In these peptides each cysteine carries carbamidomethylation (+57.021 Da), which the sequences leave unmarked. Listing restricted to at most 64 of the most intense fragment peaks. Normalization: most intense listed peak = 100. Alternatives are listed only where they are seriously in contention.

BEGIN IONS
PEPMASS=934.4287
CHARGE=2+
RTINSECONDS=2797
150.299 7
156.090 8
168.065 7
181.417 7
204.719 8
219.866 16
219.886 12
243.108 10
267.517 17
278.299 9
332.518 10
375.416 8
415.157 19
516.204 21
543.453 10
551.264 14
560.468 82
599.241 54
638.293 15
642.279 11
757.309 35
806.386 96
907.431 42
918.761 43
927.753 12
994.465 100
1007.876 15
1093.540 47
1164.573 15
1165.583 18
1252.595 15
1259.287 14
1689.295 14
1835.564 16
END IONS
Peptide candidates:
#1 [+43.0058]-QN[+0.9840]QTTSAVSTPASSETSK - 45%
#2 [+43.0058]-Q[+0.9840]NQTTSAVSTPASSETSK - 35%
#3 [+43.0058]-QNQ[+0.9840]TTSAVSTPASSETSK - 20%
Taxon: Homo sapiens
Annotation, taking the likeliest candidate:
- 551.26: y5
- 638.29: y6
- 806.39: y8
- 907.43: y9
- 994.47: y10
- 1093.54: y11
- 1164.57: y12
- 415.16: b3
- 516.20: b4
- 599.24: b5-H2O
- 757.31: b7-H2O
- 1165.58: y12+i

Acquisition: Sample from Homo sapiens. Conditions of this sample: strain: NB4; material: cells; medium: RPMI-1640; method: label-free nanoLC-MS/MS, Q Exactive, Top10 HCD. The proteins underwent trypsin digestion. Fragmentation technique: HCD.